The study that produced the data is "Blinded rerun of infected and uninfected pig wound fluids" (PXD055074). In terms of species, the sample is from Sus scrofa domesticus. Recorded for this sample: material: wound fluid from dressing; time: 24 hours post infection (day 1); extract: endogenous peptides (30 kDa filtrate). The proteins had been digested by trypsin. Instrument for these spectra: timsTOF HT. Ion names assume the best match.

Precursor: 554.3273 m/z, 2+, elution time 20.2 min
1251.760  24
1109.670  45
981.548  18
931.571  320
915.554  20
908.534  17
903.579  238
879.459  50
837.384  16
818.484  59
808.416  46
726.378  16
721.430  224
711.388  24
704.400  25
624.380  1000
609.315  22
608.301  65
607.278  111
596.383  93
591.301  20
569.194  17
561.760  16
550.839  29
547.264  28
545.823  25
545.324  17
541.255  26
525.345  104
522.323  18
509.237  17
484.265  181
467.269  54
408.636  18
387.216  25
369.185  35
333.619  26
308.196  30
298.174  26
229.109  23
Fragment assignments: b(7) 721.430, b(8) 818.484, b(7)-NH3 704.400, precursor-H2O++ 545.324, precursor-NH3++ 545.823
Proposed peptide: RTVPPAVPGIT (confidence 50%)